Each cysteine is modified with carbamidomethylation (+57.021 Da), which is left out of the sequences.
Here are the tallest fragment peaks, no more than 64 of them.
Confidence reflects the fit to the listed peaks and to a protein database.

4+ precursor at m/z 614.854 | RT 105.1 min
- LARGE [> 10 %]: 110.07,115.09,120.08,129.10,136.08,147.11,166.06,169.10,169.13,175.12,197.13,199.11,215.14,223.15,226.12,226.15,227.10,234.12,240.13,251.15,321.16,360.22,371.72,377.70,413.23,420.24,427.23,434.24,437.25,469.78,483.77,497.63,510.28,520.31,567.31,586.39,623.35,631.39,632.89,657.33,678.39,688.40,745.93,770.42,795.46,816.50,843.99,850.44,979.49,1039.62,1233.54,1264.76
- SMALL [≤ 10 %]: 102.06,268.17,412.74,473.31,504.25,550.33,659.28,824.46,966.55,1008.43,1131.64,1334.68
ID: LHYKDIPVPEPKPNEILINVK 99%
PTMs: none | Theoretical neutral mass: 2455.3839 Da | Intensity explained: 64% | Organism: Saccharomyces cerevisiae
Annotated peaks: 147.11 is y(1)+; 360.22 is y(3)+; 473.31 is y(4)+; 586.39 is y(5)+; 1039.62 is y(9)+; 520.31 is y(9)++; 1264.76 is y(11)+; 632.89 is y(11)++; 745.93 is y(13)++; 497.63 is y(13)+++; 795.46 is y(14)++; 843.99 is y(15)++; 251.15 is b(2)+; 657.33 is b(5)+; 770.42 is b(6)+; 434.24 is b(7)++; 966.55 is b(8)+; 483.77 is b(8)++; 129.10 is y(1)-H2O+; 688.40 is y(12)-H2O++; 850.44 is b(7)-NH3+; 223.15 is a(2)+; 169.13 is int. PV-CO; 197.13 is int. PV; 199.11 is int. PE-CO; 226.15 is int. PK; 227.10 is int. PE; 437.25 is int. PKPN; 102.06 is Imm-E; 110.07 is Imm-H; 136.08 is Imm-Y

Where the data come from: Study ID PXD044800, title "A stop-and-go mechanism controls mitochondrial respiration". Sample source (organism): Saccharomyces cerevisiae. The sample: material: mitochondria. Protein cleavage by trypsin. Analysis was carried out on Orbitrap Exploris 480.